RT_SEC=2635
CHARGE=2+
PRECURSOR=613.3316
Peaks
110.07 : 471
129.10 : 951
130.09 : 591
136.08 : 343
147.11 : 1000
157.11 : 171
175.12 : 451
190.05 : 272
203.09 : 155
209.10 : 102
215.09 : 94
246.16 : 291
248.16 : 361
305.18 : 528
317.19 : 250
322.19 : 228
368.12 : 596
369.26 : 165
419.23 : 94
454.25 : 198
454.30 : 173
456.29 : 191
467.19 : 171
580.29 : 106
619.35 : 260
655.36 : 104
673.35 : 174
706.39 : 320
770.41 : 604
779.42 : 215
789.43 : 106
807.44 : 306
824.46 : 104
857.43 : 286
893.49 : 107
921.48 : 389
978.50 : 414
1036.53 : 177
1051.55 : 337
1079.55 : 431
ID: RLVSYSTNGTK
Probability: 0.99
Modified residues: none | Formula: C52H88N16O18 | Calculated mass: 1224.6463 Da | Precursor mass error: +2.0 ppm | Bond coverage: 8 of 10 | Protein match: NAD(+) hydrolase SARM1 (SARM1, Q6SZW1) | Residues: 376-386 | Residues whose order the peaks leave open: R1-V3
Ions assigned: 129.10: y1-18 | 130.09: y1-17 | 136.08: imm. Y | 147.11: y1 | 248.16: y2 | 305.18: y3 | 369.26: b3 | 419.23: y4 | 456.29: b4 | 619.35: b5 | 706.39: b6 | 789.43: b7-18 | 807.44: b7 | 893.49: a8 | 921.48: b8 | 978.50: b9 | 1051.55: y10-18 | 1079.55: b10

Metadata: Organism: Homo sapiens. The sample: strain: HEK293T; material: cells; method: Q Exactive, data-dependent MS/MS. Peptides were produced with trypsin as the protease. These are HCD spectra.